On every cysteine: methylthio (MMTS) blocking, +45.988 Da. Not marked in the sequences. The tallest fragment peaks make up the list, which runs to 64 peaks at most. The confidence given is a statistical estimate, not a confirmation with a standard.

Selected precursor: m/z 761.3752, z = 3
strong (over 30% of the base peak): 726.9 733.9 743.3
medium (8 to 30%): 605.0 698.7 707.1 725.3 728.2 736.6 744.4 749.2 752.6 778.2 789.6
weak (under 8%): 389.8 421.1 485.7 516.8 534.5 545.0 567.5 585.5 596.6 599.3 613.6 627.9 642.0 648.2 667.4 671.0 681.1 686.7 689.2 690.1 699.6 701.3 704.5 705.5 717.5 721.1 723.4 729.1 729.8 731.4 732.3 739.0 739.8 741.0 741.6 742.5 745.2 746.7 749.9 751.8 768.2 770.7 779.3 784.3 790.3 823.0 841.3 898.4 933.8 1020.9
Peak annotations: 728.2 -> b7, 841.3 -> b8 +L, 778.2 -> y13 2+ or y6
Candidate: [Acetyl]-AQSSAQLLFDESGQPFIVM[Oxidation]R
Chance of being right: 90%
Theoretical neutral mass: 2281.1049 Da | Mass error: -0.5 ppm | Share of listed intensity explained: 6% | Cleavages seen: 2 of 19 | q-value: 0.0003 | From protein: T-complex protein 1 subunit epsilon (cct-5, P47209) | Location: 2-21 | Taxon: Caenorhabditis elegans | Observed mass: 2281.104 Da | Order not fixed by the main ion series: A1-L7, F9-R20

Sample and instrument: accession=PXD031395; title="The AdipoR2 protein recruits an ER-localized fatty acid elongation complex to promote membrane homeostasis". Species in the dataset: Caenorhabditis elegans and Homo sapiens. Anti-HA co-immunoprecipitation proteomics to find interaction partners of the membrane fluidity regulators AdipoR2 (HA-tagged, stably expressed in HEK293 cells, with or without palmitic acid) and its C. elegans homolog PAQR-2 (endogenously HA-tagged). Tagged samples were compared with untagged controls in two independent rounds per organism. Sample details: material: whole worms; extract: anti-HA immunoprecipitate; method: Orbitrap Fusion, CID ion trap. enzyme=trypsin. The data were collected using CID fragmentation. Low-resolution MS/MS; allow 0.5 m/z on fragment masses.